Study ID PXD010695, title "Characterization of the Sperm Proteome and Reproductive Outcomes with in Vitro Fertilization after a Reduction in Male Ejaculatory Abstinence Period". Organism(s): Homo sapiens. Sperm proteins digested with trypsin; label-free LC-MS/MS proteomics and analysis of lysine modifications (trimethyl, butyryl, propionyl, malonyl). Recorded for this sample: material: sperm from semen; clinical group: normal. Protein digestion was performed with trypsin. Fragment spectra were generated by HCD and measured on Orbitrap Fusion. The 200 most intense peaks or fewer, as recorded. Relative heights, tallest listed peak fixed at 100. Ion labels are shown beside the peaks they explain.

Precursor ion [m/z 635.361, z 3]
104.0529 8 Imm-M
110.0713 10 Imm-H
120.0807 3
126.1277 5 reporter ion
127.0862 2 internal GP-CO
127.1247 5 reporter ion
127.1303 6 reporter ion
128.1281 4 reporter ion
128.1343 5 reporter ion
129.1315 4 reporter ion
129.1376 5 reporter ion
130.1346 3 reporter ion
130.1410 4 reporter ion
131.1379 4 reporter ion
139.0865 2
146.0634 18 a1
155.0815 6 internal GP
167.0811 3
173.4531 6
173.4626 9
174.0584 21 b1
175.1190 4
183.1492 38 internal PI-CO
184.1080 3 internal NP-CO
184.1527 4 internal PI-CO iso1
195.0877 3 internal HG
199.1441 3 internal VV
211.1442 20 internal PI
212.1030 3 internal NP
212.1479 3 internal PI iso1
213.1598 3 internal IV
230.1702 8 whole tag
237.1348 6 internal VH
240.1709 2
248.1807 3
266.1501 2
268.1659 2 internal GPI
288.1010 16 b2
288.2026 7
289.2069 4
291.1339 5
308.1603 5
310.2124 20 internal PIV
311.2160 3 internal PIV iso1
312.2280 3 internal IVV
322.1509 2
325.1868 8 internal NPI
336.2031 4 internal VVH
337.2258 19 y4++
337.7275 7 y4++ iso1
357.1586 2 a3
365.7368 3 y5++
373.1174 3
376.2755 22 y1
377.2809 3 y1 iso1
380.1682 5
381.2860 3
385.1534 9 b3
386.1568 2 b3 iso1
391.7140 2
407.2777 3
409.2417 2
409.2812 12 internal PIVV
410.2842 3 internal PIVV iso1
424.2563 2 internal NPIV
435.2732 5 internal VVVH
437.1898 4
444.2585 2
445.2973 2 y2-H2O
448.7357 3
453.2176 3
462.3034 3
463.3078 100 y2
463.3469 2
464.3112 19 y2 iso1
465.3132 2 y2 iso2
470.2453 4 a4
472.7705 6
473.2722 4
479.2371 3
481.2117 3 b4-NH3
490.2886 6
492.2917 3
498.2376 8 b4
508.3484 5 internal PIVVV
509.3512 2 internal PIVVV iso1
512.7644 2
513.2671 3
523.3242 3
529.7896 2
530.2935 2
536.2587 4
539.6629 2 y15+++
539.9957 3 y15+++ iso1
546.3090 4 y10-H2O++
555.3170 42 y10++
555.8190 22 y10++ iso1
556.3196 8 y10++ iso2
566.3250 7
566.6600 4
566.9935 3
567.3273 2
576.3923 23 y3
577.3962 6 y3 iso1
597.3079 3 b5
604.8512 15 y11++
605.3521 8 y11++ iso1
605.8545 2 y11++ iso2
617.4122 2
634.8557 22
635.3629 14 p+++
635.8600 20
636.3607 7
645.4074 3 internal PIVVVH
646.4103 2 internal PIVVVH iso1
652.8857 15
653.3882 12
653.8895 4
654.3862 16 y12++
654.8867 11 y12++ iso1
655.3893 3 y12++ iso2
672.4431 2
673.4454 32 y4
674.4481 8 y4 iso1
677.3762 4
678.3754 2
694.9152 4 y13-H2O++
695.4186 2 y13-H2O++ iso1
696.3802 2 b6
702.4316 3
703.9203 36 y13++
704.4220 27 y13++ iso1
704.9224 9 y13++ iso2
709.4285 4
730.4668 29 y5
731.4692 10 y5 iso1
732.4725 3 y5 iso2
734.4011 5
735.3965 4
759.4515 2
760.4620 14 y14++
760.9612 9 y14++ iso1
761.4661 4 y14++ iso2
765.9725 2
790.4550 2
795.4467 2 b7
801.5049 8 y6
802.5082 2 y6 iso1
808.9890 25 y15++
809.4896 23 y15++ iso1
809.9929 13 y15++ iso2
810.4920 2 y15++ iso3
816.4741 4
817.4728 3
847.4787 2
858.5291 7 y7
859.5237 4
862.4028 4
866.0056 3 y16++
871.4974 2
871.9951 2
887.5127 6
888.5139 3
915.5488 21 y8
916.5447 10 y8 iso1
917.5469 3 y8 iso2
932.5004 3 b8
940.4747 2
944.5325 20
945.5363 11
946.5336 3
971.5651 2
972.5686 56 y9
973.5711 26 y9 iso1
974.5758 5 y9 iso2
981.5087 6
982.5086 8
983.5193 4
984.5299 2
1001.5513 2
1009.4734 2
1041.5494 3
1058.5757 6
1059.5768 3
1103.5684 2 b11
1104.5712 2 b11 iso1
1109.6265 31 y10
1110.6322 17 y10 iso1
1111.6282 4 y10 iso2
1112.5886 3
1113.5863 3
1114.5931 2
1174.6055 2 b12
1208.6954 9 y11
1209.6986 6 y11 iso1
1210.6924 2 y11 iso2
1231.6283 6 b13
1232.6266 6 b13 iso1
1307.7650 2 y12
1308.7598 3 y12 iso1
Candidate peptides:
1. (ac)-MNPIVVVHGGGAGPISK(tmt): 0.99
Modified residues: acetylation on the N-terminus and a TMT 6/10/11-plex tag on K17
Molecular formula: C82[13C]4H143N22[15N]O23S
Theoretical neutral mass: 1903.0552 Da
Explained intensity: 76%
Stretches of unproven order: none